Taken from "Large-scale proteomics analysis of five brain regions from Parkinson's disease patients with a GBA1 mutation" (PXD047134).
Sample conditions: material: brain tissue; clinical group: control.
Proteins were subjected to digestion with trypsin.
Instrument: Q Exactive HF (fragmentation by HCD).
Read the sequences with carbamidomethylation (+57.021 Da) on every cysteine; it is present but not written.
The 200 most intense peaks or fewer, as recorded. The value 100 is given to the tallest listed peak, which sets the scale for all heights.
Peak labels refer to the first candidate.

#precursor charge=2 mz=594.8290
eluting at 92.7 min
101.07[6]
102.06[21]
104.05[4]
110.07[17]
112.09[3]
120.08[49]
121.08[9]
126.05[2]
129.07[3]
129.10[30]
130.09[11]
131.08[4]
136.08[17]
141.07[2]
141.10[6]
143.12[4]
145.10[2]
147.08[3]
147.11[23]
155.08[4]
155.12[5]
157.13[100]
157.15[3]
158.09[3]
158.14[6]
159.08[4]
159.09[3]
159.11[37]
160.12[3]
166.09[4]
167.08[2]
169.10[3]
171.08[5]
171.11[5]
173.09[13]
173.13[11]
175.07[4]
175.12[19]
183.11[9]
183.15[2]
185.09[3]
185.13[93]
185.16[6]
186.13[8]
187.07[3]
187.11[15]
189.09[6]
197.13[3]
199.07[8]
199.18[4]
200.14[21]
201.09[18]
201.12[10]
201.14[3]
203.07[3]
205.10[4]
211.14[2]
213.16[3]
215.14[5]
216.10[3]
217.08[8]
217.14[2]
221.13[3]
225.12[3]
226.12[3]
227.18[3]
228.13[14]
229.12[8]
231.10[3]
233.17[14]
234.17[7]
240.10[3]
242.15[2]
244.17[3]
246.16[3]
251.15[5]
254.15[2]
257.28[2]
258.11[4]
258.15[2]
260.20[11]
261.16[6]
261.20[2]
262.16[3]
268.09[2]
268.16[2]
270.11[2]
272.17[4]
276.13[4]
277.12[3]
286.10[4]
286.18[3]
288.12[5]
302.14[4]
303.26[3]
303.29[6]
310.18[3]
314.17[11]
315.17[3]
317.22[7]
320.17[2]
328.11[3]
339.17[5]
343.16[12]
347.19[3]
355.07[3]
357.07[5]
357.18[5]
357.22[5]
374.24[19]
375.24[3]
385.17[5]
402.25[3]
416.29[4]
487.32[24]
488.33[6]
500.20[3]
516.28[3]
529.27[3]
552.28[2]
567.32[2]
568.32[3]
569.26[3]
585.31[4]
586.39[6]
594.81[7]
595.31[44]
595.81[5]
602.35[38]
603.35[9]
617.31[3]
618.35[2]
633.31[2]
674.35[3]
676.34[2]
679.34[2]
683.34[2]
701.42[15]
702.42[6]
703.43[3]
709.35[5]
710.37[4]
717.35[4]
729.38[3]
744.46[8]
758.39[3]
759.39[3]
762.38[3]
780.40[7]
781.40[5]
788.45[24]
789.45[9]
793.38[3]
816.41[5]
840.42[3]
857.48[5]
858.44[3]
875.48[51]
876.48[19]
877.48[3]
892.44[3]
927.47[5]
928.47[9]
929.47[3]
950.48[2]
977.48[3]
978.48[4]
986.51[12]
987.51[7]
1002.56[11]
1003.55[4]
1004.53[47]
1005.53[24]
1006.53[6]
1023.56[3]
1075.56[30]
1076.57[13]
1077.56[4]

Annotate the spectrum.
* 102.06 = imm. E
* 129.10 = y1-H2O
* 130.09 = y1-NH3
* 147.08 = internal SS-CO
* 147.11 = y1
* 157.13 = a2
* 158.14 = a2 isotope
* 159.11 = internal SV-CO
* 160.12 = internal SV-CO isotope
* 169.10 = internal SV-H2O
* 173.09 = internal AE-CO
* 175.07 = internal SS
* 185.13 = b2
* 186.13 = b2 isotope
* 187.11 = internal SV
* 189.09 = internal ES-CO
* 199.07 = internal ES-H2O
* 200.14 = internal LN-CO
* 201.09 = internal AE
* 201.12 = internal DL-CO
* 201.14 = internal LN-CO isotope
* 217.08 = internal ES
* 228.13 = internal LN
* 229.12 = internal DL
* 260.20 = y2
* 270.11 = internal AES-H2O
* 286.18 = a3
* 288.12 = internal AES
* 302.14 = internal SVD
* 314.17 = b3
* 315.17 = b3 isotope
* 343.16 = internal DLN
* 357.22 = y3-NH3
* 374.24 = y3
* 375.24 = y3 isotope
* 487.32 = y4
* 488.33 = y4 isotope
* 602.35 = y5
* 603.35 = y5 isotope
* 701.42 = y6
* 702.42 = y6 isotope
* 703.43 = y6 2nd isotope
* 788.45 = y7
* 789.45 = y7 isotope
* 857.48 = y8-H2O
* 875.48 = y8
* 876.48 = y8 isotope
* 877.48 = y8 2nd isotope
* 986.51 = y9-H2O
* 987.51 = y9-H2O isotope
* 1004.53 = y9
* 1005.53 = y9 isotope
* 1006.53 = y9 2nd isotope
* 1075.56 = y10
* 1076.57 = y10 isotope
* 1077.56 = y10 2nd isotope

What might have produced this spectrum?
1) LAESSVDLNLK (almost certain, 99%)

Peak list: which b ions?
b2 and b3.

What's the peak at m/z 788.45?
The ion y7 gives the peak at m/z 788.45; it corresponds to the last 7 residues (SVDLNLK), charge 1+.

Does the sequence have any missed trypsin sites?
No.

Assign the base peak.
mz=157.13; ion=a2; description=the first 2 residues (LA), charge 1+, minus CO